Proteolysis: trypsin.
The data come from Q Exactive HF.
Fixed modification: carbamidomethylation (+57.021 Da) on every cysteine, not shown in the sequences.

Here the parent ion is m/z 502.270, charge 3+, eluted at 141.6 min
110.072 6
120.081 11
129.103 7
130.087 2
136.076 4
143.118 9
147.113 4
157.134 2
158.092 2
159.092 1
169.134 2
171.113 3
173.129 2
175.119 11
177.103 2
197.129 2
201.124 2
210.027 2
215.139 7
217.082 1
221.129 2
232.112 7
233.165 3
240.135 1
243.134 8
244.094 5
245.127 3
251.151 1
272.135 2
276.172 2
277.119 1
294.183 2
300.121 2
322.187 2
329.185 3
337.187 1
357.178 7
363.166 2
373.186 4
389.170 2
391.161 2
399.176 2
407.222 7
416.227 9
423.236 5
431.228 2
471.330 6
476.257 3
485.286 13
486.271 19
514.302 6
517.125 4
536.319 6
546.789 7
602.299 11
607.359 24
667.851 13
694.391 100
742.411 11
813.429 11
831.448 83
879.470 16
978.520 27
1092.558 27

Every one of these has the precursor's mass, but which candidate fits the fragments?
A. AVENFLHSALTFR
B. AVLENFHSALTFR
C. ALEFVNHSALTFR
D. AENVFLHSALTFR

Option B: AVLENFHSALTFR. Matched b and y ions stand at 10 for A, 13 for B, 8 for C and 8 for D.

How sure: 0.99
What each peak is:
y1: 175.119
y2: 322.187
y3: 423.236
y4: 536.319
y5: 607.359
y6: 694.391
y7: 831.448
y7(2+): 416.227
y8: 978.520
y9: 1092.558
y9(2+): 546.789
y11(2+): 667.851
b2: 171.113
y1-NH3: 158.092
y7-H2O: 813.429
y7-H2O(2+): 407.222
y10-H2O(2+): 602.299
a2: 143.118
int. LT-H2O: 197.129
int. LT: 215.139
int. LE: 243.134
int. EN: 244.094
int. LEN: 357.178
int. ENF: 391.161
int. NFH: 399.176
imm H: 110.072
imm F: 120.081